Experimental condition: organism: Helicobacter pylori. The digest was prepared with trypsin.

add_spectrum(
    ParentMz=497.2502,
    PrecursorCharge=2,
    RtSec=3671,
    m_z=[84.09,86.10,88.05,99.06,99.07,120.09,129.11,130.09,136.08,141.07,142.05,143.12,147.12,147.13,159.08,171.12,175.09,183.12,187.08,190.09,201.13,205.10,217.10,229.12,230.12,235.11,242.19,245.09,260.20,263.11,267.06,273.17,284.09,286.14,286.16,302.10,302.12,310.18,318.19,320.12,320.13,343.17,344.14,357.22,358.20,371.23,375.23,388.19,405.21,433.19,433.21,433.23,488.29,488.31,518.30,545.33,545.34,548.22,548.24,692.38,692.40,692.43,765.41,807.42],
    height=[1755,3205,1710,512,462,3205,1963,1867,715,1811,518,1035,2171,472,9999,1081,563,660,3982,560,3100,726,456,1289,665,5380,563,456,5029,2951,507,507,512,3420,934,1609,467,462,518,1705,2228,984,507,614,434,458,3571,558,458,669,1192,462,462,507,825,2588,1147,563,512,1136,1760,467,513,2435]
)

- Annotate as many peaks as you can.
  147.12 is y1 +K, 260.20 is y2 +L, 375.23 is y3 +D, 488.31 is y4 +I, 545.33 is y5 +G, 273.17 is y5^2+, 692.40 is y6 +F, 807.42 is y7 +D, 187.08 is b2 +DA, 302.10 is b3 +D, 357.22 is y3-H2O, 358.20 is y3-NH3, 284.09 is b3-H2O, 159.08 is a2, 286.14 is int(GID), 318.19 is int(FGI), 433.21 is int(DFGI)

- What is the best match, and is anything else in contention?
  DADFGIDLK
Assignment confidence: 99%

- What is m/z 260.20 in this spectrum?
  You are looking at y2 at m/z 260.20, which corresponds to the last 2 residues (LK), charge 1+.